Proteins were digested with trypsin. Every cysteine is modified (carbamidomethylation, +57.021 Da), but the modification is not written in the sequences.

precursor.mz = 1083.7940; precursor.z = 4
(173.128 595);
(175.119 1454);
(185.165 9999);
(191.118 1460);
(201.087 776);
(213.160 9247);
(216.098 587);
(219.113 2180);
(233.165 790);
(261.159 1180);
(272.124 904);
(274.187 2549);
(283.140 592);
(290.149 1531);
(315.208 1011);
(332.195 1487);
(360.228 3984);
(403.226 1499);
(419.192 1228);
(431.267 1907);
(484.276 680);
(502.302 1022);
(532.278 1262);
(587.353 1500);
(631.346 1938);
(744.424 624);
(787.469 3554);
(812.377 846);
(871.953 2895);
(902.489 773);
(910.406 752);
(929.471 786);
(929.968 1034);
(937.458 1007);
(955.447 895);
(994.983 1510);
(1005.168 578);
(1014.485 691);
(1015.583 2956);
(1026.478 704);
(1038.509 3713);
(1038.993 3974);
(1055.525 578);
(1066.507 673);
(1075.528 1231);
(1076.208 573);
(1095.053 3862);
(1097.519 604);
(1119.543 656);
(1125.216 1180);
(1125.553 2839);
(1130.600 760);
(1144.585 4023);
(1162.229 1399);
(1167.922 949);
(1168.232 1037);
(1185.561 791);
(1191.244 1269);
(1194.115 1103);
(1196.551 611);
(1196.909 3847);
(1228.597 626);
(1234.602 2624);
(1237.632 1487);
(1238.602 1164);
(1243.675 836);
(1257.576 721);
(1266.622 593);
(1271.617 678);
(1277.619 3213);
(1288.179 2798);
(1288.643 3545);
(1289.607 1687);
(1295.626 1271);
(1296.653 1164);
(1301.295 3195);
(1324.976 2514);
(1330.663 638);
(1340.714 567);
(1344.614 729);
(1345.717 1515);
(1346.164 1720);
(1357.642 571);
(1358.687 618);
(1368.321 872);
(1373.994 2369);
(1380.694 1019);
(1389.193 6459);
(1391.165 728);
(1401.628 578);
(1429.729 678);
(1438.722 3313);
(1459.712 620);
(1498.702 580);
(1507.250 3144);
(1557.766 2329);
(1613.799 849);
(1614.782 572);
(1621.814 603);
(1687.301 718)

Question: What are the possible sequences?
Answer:
* VLFAAELSQMQTHVSDTSVVLSMDNNRDLDLDSIIAEVR | 0.99

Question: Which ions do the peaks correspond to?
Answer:
ion	m/z
y1	175.119
a2	185.165
internal FA-CO	191.118
internal AE	201.087
b2	213.160
internal SQ	216.098
internal FA	219.113
internal LF-CO	233.165
internal LF	261.159
internal AAE	272.124
y2	274.187
internal FAA	290.149
internal LFA	332.195
b3	360.228
y3	403.226
internal FAAE	419.192
b4	431.267
b5	502.302
y5	587.353
b6	631.346
b7	744.424
y7	787.469
y15^2+	871.953
y8	902.489
y16^2+	929.471
b17^2+	929.968
y17^2+	994.983
y27^3+	1005.168
b19-NH3^2+	1014.485
y9	1015.583
y18^2+	1038.509
y19^2+	1095.053
y30^3+	1125.216
y30^3+ iso1	1125.553
y10	1130.600
y20^2+	1144.585
y31^3+	1167.922
y21^2+	1194.115
y32^3+	1196.909
y33^3+	1234.602
y22^2+	1237.632
y11	1243.675
y34^3+	1277.619
y23^2+	1288.179
b24^2+	1295.626
y35^3+	1301.295
y36^3+	1324.976
y12-H2O	1340.714
y37^3+	1373.994
y25-NH3^2+	1380.694
y25^2+	1389.193
y26-H2O^2+	1429.729
y26^2+	1438.722
y27^2+	1507.250
y28^2+	1557.766
y29^2+	1621.814
y30^2+	1687.301

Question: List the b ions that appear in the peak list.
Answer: b2, b3, b4, b5, b6, b7, b17 and b24.

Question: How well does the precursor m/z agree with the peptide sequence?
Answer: The m/z calculates to 1083.7926, so the error is +1.3 ppm.

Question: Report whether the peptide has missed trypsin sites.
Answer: 1, C-terminal to R27.